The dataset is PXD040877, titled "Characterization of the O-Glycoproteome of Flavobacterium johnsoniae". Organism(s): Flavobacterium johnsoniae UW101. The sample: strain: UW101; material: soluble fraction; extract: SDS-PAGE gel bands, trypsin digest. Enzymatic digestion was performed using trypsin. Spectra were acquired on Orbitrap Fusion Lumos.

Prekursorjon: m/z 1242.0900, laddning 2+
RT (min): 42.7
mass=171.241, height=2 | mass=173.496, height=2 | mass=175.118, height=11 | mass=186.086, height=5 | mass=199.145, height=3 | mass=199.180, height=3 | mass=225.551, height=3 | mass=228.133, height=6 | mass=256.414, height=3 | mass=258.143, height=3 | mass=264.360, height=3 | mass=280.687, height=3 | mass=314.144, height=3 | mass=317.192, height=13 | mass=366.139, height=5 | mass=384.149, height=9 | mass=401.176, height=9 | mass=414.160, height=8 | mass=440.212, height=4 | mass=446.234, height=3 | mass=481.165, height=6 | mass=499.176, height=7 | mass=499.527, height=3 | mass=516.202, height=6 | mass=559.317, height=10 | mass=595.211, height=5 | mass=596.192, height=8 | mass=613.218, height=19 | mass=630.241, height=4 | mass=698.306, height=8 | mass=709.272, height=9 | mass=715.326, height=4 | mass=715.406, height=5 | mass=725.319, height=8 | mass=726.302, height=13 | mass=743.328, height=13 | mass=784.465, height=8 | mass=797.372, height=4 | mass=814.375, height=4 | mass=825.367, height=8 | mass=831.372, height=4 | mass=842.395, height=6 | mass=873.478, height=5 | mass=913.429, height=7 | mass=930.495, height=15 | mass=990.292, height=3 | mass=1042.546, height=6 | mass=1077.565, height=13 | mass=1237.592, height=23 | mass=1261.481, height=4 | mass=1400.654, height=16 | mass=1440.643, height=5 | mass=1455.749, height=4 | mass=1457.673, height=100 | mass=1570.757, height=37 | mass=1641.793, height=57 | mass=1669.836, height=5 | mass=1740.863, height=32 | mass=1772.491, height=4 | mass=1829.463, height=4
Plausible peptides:
* SGANADNIVAIGYC[Carbamidomethyl]FGGTGVLEAAR, very strong
Bonds covered: 17 of 24; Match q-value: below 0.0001; Protein match: Dienelactone hydrolase (Fjoh_4659, A5FAV7); Species: Flavobacterium johnsoniae; Measured neutral mass: 2482.165 Da
Peak labels: y1 = 175.118 | y3 = 317.192 | y4 = 446.234 | y5 = 559.317 | y7 = 715.406 | y9 = 873.478 | y10 = 930.495 | y11 = 1077.565 | y12 = 1237.592 | y13 = 1400.654 | y14 = 1457.673 | y15 = 1570.757 | y16 = 1641.793 | y17 = 1740.863 | b5 = 401.176 | b6 = 516.202 | b7 = 630.241 | b8 = 743.328 | b9 = 842.395 | b10 = 913.429 | y14-NH3 = 1440.643 | b5-NH3 = 384.149 | b6-NH3 = 499.176 | b7-NH3 = 613.218 | b8-H2O = 725.319 | b8-NH3 = 726.302 | b9-NH3 = 825.367 | int. AN = 186.086 | int. NI = 228.133 | int. TGV = 258.143 | int. GANA = 314.144